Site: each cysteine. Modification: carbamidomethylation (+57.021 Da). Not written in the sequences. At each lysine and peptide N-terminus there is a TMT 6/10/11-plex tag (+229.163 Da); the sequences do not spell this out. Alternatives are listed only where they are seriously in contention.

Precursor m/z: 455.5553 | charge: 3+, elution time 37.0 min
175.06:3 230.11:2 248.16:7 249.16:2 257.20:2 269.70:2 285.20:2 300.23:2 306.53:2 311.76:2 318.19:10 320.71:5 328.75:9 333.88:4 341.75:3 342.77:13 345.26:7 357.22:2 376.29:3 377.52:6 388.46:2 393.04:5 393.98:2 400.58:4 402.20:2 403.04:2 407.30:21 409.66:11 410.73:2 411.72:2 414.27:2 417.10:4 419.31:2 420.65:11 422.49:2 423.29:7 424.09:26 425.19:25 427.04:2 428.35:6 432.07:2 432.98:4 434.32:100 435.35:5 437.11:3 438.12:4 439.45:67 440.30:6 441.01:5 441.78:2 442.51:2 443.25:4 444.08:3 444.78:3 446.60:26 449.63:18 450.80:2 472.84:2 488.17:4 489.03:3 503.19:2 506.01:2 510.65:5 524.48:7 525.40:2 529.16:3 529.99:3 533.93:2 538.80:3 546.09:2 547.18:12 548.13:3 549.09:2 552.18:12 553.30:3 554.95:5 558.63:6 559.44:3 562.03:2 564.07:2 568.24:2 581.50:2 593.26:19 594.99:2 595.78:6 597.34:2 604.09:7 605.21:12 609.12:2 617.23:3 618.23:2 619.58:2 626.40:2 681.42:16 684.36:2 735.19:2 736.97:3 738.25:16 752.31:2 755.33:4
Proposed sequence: DTTHEMM[Oxidation]VR (medium, 80%) / DTTHEM[Oxidation]MVR (very low, 15%)
Source protein: phenylalanine--tRNA ligase (PAPYR_1320, A0ABQ8UX44); Position in protein: 141-149; Taxon: Paratrimastix pyriformis
Marked peaks for the first candidate: 342.77 is b4 2+, 345.26 is b1, 407.30 is b5 2+, 409.66 is y6 2+, 449.63 is parent-H2O 3+, 547.18 is b3, 548.13 is b3 isotope, 552.18 is y4, 553.30 is y4 isotope, 681.42 is y5, 684.36 is b4

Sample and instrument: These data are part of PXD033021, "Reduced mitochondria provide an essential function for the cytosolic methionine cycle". The sample material stems from Paratrimastix pyriformis. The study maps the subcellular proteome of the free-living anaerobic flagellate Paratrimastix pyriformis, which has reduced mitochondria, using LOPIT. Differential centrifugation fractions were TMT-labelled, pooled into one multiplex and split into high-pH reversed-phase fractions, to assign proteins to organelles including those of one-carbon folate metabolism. Sample conditions: material: cells; tmt channels: differential centrifugation subcellular fractions (LOPIT). The protease used was trypsin. Acquisition details: instrument Orbitrap Fusion, fragmentation CID. Low-resolution MS/MS; allow 0.5 m/z on fragment masses.